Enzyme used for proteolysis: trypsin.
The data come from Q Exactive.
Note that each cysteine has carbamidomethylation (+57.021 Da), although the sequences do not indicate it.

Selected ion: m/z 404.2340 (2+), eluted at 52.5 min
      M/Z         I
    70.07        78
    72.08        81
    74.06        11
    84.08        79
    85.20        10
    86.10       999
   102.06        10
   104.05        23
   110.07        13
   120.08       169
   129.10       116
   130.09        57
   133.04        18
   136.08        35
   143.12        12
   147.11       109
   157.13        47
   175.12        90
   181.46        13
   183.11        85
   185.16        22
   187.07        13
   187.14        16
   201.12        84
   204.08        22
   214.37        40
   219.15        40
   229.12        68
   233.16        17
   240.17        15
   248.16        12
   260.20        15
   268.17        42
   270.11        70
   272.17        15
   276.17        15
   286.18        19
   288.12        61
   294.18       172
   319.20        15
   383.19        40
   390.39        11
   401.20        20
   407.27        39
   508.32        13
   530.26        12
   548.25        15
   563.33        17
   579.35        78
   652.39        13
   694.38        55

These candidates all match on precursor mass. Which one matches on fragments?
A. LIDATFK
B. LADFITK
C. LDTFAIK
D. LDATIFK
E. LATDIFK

Answer: D
b and y ion matches: 3 for A, 4 for B, 5 for C, 8 for D and 6 for E.

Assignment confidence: 99%
Assigned peaks:
mz,ion
86.10,Imm-L/I
294.18,y2
120.08,Imm-F
129.10,y1-H2O
147.11,y1
201.12,a2
84.08,Imm-K-NH3
579.35,y5
270.11,internal DAT-H2O
229.12,b2
288.12,internal DAT
130.09,y1-NH3
694.38,y6
268.17,internal ATI-H2O
383.19,b4-H2O
407.27,y3
401.20,b4
286.18,internal ATI
276.17,y2-H2O
187.07,internal DA
508.32,y4
74.06,Imm-T